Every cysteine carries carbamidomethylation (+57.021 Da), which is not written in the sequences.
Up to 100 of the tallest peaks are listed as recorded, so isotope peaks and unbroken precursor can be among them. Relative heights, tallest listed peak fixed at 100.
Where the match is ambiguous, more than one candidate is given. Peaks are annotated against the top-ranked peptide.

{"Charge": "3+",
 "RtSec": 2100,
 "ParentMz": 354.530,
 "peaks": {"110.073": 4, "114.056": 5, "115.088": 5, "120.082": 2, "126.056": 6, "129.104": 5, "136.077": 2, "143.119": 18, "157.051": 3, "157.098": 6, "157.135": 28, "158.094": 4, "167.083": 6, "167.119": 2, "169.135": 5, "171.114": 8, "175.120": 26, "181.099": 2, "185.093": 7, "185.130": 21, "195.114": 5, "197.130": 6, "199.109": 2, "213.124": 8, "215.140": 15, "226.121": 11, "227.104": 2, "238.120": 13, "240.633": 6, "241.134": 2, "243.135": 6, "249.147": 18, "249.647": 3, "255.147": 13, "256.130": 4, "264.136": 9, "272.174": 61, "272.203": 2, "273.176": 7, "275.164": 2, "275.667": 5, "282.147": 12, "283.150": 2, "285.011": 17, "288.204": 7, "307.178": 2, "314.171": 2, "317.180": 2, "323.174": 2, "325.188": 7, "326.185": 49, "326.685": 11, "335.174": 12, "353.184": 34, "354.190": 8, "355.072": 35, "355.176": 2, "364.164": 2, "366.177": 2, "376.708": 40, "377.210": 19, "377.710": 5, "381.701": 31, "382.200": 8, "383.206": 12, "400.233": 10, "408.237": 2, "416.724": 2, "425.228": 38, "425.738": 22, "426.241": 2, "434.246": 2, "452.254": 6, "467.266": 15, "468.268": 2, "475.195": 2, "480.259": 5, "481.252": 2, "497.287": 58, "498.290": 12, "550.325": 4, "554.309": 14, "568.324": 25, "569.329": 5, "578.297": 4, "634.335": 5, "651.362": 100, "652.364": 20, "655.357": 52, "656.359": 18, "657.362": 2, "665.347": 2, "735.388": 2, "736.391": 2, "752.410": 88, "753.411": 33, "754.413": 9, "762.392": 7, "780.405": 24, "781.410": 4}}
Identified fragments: 114.056 b1; 157.098 PS-CO internal; 158.094 y1-NH3; 167.083 PS-H2O internal; 169.135 VP-CO internal; 175.120 y1; 185.093 PS internal; 185.130 a2; 195.114 b2-H2O; 197.130 VP internal; 213.124 b2; 226.121 PQ internal; 238.120 PSA-H2O internal; 240.633 y4-NH3^2; 241.134 y4-NH3^2 13C; 249.147 y4^2; 249.647 y4^2 13C; 255.147 y2-NH3; 256.130 PSA internal; 264.136 PPS-H2O internal; 272.174 y2; 273.176 y2 13C; 282.147 PPS internal; 283.150 PPS internal 13C; 323.174 PQP internal; 353.184 PPSA internal; 354.190 PPSA internal 13C; 376.708 y7^2; 377.210 y7^2 13C; 377.710 y7^2 13C2; 383.206 y3-NH3; 400.233 y3; 416.724 y8-NH3^2; 480.259 y4-NH3; 497.287 y4; 498.290 y4 13C; 568.324 y5; 569.329 y5 13C; 578.297 PPSAPQ internal; 655.357 y6; 656.359 y6 13C; 657.362 y6 13C2; 735.388 y7-NH3; 736.391 y7-NH3 13C; 752.410 y7; 753.411 y7 13C; 754.413 y7 13C2
Call: (+42.01)-AVPPSAPQPR
Confidence: confident
Not ruled out: none found
Formula: C47H76N14O14 | Explained intensity: 55% | Bonds covered: 9 of 9 | Protein: Ethanolamine kinase 2 (ETNK2, Q9NVF9) | Residues: 2-11 | Observed mass: 1060.568 Da

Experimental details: The sample material stems from Homo sapiens. The proteins underwent trypsin digestion. The experiment used HCD for fragmentation.